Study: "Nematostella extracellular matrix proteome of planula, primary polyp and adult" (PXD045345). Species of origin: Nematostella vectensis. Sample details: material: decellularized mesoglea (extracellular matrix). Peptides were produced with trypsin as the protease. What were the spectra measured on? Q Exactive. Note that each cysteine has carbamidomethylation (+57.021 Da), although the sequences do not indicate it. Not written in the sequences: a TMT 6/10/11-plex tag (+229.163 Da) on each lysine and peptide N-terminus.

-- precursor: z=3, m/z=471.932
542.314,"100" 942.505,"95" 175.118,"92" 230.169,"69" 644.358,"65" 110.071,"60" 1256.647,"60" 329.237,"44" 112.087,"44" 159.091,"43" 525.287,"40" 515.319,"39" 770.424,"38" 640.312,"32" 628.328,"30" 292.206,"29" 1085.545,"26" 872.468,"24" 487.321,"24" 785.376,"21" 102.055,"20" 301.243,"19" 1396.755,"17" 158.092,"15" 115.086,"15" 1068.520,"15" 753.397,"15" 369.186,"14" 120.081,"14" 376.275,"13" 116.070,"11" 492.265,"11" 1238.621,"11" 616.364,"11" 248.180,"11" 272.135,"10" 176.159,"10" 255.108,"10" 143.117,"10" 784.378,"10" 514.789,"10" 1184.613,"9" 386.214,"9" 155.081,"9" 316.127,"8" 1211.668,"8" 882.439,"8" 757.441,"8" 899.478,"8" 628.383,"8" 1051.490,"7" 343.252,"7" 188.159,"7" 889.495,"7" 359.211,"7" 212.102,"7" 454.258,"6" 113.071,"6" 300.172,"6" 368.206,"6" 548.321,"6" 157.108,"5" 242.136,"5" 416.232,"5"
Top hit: VWELDRPNR, 99%
Modifications: only the fixed ones; Molecular formula: C60[13C]4H101N18[15N]O17; Calculated monoisotopic mass: 1412.7727 Da; Explained intensity: 61%; Cleavages seen: 7 of 8; Protein match: Cilia- and flagella-associated protein 52 (NEMVEDRAFT_v1g84810, A7RKM0); Position in protein: 182-190; Measured neutral mass: 1412.774 Da; Order not fixed by the main ion series: P7-N8
Fragment ions:
ion	m/z
imm(E)	102.06
imm(R-NH3)	112.09
y1-H2O	157.11
y1-NH3	158.09
imm(W)	159.09
y1	175.12
PN internal	212.10
tag ion	230.17
y2-NH3	272.14
a1	301.24
WE internal	316.13
b1	329.24
y3-H2O	368.21
y3-NH3	369.19
y3	386.21
a2	487.32
b6++	514.79
b2	515.32
y4-NH3	525.29
y4	542.31
a3	616.36
y5-NH3	640.31
b3	644.36
y6-NH3	753.40
b4	757.44
y6	770.42
b5	872.47
y7-NH3	882.44
y8-NH3	1068.52
y8	1085.55